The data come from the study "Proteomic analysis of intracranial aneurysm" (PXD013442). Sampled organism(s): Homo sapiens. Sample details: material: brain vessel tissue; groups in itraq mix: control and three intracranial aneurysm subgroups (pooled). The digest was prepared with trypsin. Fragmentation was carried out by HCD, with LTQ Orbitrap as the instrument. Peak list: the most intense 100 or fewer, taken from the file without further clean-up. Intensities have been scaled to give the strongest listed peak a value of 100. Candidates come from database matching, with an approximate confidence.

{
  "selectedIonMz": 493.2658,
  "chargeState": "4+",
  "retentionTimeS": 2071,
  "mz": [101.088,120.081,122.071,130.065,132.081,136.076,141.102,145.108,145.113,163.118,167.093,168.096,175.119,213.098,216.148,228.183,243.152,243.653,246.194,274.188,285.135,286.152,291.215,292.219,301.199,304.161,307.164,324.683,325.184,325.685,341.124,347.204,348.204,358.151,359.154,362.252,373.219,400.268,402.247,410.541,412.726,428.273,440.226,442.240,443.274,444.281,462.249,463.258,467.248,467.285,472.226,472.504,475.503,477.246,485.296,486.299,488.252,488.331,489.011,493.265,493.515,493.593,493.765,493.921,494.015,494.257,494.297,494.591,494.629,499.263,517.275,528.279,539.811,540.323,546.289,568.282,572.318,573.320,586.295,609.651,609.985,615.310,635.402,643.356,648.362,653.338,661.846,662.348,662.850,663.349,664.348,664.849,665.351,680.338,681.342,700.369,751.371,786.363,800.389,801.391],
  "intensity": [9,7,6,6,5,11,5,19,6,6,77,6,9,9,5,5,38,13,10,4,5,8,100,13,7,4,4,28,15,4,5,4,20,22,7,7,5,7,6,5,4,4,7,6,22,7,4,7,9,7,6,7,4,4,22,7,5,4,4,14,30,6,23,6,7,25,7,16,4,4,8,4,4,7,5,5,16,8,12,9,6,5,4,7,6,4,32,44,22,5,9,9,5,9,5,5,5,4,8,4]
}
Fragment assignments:
291.22: y1 +K(itraq4)
485.30: y2 +H(cam)
243.15: y2(2+)
648.36: y3 +Y
324.68: y3(2+)
664.35: y7(2+)
216.15: b1 +(itraq4)-A
443.27: b3 +IN
572.32: b4 +E
643.36: b5 +A
539.81: b7(2+) +YK(itraq4)
661.85: b9(2+) +ED
274.19: y1-NH3
467.29: y2-H2O
653.34: b9-NH3(2+)
489.01: precursor-NH3(4+)
493.27: precursor(4+)
499.26: internal K(itraq4)ED-H2O
517.28: internal K(itraq4)ED
680.34: internal YK(itraq4)ED
136.08: imm(Y)
145.11: tag ion
243.65: y2(2+) M+1
292.22: y1 M+1
325.18: y3(2+) M+1
325.69: y3(2+) M+2
444.28: b3 M+1
486.30: y2 M+1
493.52: precursor(4+) M+1
493.77: precursor(4+) M+2
494.02: precursor(4+) M+3
573.32: b4 M+1
662.35: b9(2+) M+1
662.85: b9(2+) M+2
663.35: b9(2+) M+3
664.85: y7(2+) M+1
665.35: y7(2+) M+2
681.34: internal YK(itraq4)ED M+1
Proposed peptides: {"(itraq4)-AINEAYK(itraq4)EDYH(cam)K(itraq4)": "fairly confident, 90%"}
Modified residues: an iTRAQ 4-plex tag on the N-terminus, an iTRAQ 4-plex tag on K7, carbamidomethylation on H11 and an iTRAQ 4-plex tag on K12 | Calculated mass: 1969.0271 Da | Precursor mass error: +3.6 ppm | Source protein: Annexin A6 (ANXA6, P08133) | Position in protein: 472-483 | Stretches of unproven order: I2-N3, Y6-K7, E8-D9